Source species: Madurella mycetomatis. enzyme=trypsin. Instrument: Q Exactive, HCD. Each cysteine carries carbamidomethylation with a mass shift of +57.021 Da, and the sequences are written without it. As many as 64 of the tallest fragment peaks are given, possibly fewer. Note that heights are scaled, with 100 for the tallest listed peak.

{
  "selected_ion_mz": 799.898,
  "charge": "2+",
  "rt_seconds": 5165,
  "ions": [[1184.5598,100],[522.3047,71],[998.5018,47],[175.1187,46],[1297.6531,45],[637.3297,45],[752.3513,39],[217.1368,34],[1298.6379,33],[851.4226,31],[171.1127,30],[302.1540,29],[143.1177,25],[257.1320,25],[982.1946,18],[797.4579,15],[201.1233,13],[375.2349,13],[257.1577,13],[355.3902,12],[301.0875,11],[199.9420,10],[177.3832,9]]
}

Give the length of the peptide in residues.
The peptide is 14 residues long.

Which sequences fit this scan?
GLMLGEFVDDFTVR (0.99)

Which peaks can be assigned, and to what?
143.1177  a2
171.1127  b2
175.1187  y1
201.1233  int. TV
257.1577  y2-NH3
302.1540  b3
375.2349  y3
522.3047  y4
637.3297  y5
752.3513  y6
851.4226  y7
998.5018  y8
1184.5598  y10
1297.6531  y11